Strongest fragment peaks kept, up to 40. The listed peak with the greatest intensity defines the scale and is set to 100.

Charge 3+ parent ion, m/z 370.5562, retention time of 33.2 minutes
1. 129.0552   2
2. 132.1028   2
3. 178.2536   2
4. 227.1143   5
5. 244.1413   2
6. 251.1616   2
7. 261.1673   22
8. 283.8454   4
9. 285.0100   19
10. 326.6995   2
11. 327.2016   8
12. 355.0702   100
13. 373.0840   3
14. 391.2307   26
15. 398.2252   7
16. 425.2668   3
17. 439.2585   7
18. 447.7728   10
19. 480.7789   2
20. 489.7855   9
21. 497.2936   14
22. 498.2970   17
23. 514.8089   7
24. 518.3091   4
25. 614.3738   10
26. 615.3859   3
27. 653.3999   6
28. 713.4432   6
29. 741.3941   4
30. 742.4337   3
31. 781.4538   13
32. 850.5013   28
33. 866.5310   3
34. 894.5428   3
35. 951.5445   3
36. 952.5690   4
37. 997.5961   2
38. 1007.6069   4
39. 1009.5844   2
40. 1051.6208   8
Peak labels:
132.1028,y1 +I
866.5310,y7
614.3738,z5
713.4432,z6 +V
850.5013,z7 +H
244.1413,b2 +SR
439.2585,b7 2+
489.7855,b8 2+ +T
261.1673,c2 +SR
398.2252,c3 +H
497.2936,c4 +V
653.3999,c5 +R
327.2016,c5 2+
781.4538,c6 +Q
391.2307,c6 2+
894.5428,c7 +L
447.7728,c7 2+
498.2970,c8 2+ +T
615.3859,z5+H
1007.6069,z8+H
227.1143,b2-NH3
480.7789,b8-H2O 2+
What it could be:
* SRHVRQLTI [0.99]
Modified residues: none | Molecular formula: C47H84N18O13 | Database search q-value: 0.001 | Stretches of unproven order: S1-R2

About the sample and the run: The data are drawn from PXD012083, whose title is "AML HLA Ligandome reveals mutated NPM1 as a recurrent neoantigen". The sample material stems from Homo sapiens. The study profiles HLA class I and class II (HLA-DR) ligandomes of primary acute myeloid leukemia tumor samples and two AML cell lines to look for endogenous neoantigens from recurrent shared mutations such as NPM1. Thirteen patient PBMC samples were each measured three times with complementary acquisition methods on an Orbitrap Elite, and the cell lines were measured on a Fusion Lumos. Sample details: clinical group: acute myeloid leukemia; extract: HLA-bound peptides (immunoprecipitation). Prep note: protease digestion skipped. Dissociation method: EThcD.